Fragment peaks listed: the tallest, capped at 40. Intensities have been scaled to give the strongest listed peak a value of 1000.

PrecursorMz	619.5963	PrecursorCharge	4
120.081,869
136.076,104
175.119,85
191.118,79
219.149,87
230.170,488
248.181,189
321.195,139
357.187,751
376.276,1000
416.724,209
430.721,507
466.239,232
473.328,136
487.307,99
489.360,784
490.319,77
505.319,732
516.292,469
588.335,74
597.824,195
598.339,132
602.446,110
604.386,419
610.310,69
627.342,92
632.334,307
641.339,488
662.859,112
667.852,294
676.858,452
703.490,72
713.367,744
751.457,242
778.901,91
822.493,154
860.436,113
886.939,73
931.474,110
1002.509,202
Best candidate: [+229.1629]-K[+229.1629]EEADYSAFGTDTLIK[+229.1629]
Confidence: 99%
PTMs: a TMT 6/10/11-plex tag on the N-terminus, a TMT 6/10/11-plex tag on K1 and a TMT 6/10/11-plex tag on K16 | Theoretical neutral mass: 2474.3513 Da | Matched intensity: 50% | Bonds covered: 9 of 15 | Protein match: Partitioning defective 6 homolog beta (PARD6B, Q9BYG5) | Protein positions: 96-111 | Precursor neutral mass: 2474.356 Da
Peak labels:
376.276  y1
120.081  imm(F)
489.360  y2
230.170  intact tag
641.339  b7 2+
516.292  b5 2+
676.858  b8 2+
632.334  b7-H2O 2+
667.852  b8-H2O 2+
597.824  b6 2+
602.446  y3
136.076  imm(Y)
778.901  b10 2+
886.939  b12 2+
703.490  y4

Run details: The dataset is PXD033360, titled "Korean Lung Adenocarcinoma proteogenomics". The biological material was derived from Homo sapiens. Experimental condition: material: lung tissue; clinical group: never-smoker lung adenocarcinoma without EGFR or ALK alteration; extract: tryptic peptides, high-pH reversed-phase fraction, global proteome; fraction: 15. Protein cleavage by trypsin. Instrument and fragmentation method: Q Exactive, HCD.